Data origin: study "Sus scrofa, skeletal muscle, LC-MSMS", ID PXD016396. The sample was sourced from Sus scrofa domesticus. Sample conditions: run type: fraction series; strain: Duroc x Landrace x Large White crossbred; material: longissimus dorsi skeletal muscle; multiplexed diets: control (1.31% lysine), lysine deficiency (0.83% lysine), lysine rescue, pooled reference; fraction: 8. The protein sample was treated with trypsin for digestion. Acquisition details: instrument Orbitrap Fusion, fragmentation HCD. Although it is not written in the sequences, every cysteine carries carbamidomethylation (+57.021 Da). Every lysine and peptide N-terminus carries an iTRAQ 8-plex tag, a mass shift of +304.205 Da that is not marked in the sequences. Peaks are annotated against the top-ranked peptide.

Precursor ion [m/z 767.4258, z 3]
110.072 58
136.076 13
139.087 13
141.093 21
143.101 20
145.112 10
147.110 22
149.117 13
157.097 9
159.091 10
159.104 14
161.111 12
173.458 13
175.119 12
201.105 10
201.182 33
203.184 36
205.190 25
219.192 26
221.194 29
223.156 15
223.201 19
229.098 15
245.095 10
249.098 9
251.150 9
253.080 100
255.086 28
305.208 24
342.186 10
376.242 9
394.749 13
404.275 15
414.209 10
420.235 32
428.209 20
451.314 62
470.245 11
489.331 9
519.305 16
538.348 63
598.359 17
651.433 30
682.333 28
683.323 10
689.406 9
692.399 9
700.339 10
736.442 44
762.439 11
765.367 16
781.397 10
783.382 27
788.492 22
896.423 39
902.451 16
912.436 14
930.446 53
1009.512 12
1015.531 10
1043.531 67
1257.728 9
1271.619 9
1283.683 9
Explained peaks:
y1: 451.31
y2: 538.35
y3: 651.43
y4: 788.49
y4^2: 394.75
y8: 1257.73
b1: 420.24
b3: 682.33
b4: 783.38
b5: 930.45
b6: 1043.53
b8: 1271.62
b4-H2O: 765.37
b5-H2O: 912.44
a5: 902.45
a6: 1015.53
int. LPM: 342.19
int. PMLQ: 470.25
Imm-H: 110.07
Potential peptides:
1) DFDTFLPMLQHISK: confident
Modified residues: only the fixed ones; Chemical formula: C92[13C]14H166N24[15N]2O28S; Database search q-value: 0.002; Precursor neutral mass: 2299.256 Da; Order not fixed by the main ion series: F2-D3, P7-M8, L9-Q10